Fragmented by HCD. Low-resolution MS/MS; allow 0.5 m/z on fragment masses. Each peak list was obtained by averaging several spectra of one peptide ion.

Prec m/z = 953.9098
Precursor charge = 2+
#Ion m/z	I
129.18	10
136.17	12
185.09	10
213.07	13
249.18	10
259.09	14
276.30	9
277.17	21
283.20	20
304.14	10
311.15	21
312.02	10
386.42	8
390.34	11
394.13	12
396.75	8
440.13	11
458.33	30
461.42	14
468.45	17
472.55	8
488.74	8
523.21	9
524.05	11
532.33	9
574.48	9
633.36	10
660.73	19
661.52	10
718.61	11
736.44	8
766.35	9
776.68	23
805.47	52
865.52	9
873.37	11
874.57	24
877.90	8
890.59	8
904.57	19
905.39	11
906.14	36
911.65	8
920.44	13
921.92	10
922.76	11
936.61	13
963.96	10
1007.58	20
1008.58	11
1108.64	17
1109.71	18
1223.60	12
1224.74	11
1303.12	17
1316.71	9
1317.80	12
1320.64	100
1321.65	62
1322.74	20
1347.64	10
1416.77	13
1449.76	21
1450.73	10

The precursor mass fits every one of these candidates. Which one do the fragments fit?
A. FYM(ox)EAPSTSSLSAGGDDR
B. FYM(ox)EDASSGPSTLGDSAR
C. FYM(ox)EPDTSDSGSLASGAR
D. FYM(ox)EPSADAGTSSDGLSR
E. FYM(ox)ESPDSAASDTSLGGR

C

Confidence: secure
Interpreted peaks: y4+ at 390.34, y5+ at 461.42, y6+ at 574.48, y8+ at 718.61, y9+ at 805.47, y10+ at 920.44, y11+ at 1007.58, y12+ at 1108.64, y13+ at 1223.60, y14+ at 1320.64, y15+ at 1449.76, b2+ at 311.15, b3+ at 458.33, b3-H2O+ at 440.13, a2+ at 283.20, Imm-Y at 136.17, y11+ 13C at 1008.58, y13+ 13C at 1224.74, y14+ 13C at 1321.65, y15+ 13C at 1450.73